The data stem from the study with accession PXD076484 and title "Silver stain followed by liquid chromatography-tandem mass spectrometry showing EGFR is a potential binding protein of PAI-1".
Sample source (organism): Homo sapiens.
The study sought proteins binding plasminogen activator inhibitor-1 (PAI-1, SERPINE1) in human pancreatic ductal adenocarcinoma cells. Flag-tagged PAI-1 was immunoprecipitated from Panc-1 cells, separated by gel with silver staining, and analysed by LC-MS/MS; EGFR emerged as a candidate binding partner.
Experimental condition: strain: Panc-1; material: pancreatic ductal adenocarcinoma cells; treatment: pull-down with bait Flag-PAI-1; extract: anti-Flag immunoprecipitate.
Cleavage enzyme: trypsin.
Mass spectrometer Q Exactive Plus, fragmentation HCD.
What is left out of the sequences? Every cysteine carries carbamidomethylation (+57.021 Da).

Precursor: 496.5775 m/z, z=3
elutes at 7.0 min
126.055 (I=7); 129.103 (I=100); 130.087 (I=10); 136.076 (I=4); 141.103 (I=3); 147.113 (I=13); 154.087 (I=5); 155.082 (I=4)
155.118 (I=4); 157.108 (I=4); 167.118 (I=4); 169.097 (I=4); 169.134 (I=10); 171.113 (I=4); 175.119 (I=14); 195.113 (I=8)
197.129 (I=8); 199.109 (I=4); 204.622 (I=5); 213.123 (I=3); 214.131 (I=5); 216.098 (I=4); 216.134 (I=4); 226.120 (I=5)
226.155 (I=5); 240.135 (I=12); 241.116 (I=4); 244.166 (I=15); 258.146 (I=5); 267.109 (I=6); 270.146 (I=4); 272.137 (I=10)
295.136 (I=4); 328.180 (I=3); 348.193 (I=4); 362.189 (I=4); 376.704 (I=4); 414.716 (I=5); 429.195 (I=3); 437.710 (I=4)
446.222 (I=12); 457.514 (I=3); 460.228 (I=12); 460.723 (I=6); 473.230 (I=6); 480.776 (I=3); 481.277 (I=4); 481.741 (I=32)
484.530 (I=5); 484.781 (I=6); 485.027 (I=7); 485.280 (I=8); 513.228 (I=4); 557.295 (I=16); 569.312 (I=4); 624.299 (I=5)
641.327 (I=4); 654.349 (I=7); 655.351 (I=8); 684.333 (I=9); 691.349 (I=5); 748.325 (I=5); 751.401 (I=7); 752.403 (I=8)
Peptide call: [Delta:H(2)C(2)]-KDENKVDGM[Oxidation]NAPK - 0.35
Explained peaks: [(147.113, "y1"), (244.166, "y2"), (748.325, "y7"), (155.118, "b1"), (270.146, "b2"), (513.228, "b4"), (641.327, "b5"), (129.103, "y1-H2O"), (130.087, "y1-NH3"), (226.155, "y2-H2O"), (684.333, "y7-CH4SO"), (624.299, "b5-NH3"), (362.189, "b6-NH3(2+)")]